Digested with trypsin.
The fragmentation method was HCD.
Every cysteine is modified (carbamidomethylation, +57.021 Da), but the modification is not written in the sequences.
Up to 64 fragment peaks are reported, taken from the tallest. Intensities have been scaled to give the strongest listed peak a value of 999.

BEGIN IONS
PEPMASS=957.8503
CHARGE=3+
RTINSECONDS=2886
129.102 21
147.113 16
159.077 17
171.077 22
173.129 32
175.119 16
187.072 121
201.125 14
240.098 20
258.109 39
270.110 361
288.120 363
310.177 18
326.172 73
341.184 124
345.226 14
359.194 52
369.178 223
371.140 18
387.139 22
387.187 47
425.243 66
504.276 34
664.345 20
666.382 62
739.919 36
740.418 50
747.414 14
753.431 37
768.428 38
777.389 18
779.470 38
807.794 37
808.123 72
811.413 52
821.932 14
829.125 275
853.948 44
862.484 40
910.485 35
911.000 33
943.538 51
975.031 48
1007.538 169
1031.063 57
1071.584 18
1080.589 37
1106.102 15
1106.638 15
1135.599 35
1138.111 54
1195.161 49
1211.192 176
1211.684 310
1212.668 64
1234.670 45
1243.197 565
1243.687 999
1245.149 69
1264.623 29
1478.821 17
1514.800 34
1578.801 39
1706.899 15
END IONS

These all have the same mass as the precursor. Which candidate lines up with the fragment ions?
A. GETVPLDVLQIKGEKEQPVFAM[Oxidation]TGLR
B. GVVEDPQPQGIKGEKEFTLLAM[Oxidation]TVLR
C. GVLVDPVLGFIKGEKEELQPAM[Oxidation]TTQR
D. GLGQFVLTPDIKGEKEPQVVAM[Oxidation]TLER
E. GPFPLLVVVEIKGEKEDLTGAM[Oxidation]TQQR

A; GETVPLDVLQIKGEKEQPVFAM[Oxidation]TGLR. Matched b and y ions per candidate: 20 for A, 2 for B, 2 for C, 2 for D and 1 for E.

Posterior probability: 99%
Peak annotations:
1243.197  y22²⁺
288.120  b3
270.110  b3-H2O
369.178  b4-H2O
1007.538  y9
187.072  b2
326.172  int(PLD)
425.243  int(VPLD)
666.382  int(PLDVLQ)
1031.063  b19²⁺
1138.111  y20²⁺
811.413  b8
359.194  a4
943.538  y9-CH4SO
740.418  b14²⁺
387.187  b4
1234.670  y22-NH3²⁺
853.948  y15²⁺
1578.801  y14
258.109  int(EQ)
1080.589  y19²⁺
910.485  y8
1135.599  y10
504.276  y9²⁺
1514.800  y14-CH4SO
173.129  int(TV-CO)
1264.623  y11
664.345  y6
240.098  int(EQ-H2O)
1071.584  y19-H2O²⁺
159.077  a2
175.119  y1
1706.899  y15
201.125  int(TV)
345.226  y3
747.414  y7-CH4SO